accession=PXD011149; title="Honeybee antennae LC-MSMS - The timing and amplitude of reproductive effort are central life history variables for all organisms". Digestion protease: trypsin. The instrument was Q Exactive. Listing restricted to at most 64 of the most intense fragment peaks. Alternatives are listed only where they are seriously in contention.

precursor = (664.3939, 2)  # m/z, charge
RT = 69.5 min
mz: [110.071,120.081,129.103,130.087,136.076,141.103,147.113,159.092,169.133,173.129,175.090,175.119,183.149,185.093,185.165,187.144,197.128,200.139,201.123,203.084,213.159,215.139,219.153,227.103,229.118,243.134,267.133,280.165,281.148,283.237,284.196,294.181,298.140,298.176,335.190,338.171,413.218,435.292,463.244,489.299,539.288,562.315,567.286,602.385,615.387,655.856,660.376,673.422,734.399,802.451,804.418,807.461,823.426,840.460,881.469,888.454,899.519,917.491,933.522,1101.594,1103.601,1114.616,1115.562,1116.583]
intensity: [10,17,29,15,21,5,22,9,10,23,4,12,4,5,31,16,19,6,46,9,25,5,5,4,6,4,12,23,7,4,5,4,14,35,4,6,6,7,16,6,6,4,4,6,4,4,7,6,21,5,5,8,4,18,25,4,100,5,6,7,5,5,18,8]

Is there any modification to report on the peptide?
None.

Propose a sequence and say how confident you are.
1. LTTLPEALGALTK | very strong, 99%

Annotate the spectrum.
y9 at 899.52 | b3-H2O at 298.18 | y1-H2O at 129.10 | y1 at 147.11 | b2-H2O at 197.13 | a2 at 187.14 | y1-NH3 at 130.09 | int. PEA at 298.14 | y6 at 602.39 | y7 at 673.42 | y5 at 489.30 | b2 at 215.14 | y8 at 802.45
Another precursor seems to contribute: VIAYFATVGASTK (2+, m/z 664.37): b2 at 213.16 | b3 at 284.20 | y3 at 335.19 | y6 at 562.32 | y8 at 734.40 | y9 at 881.47 | y11 at 1115.56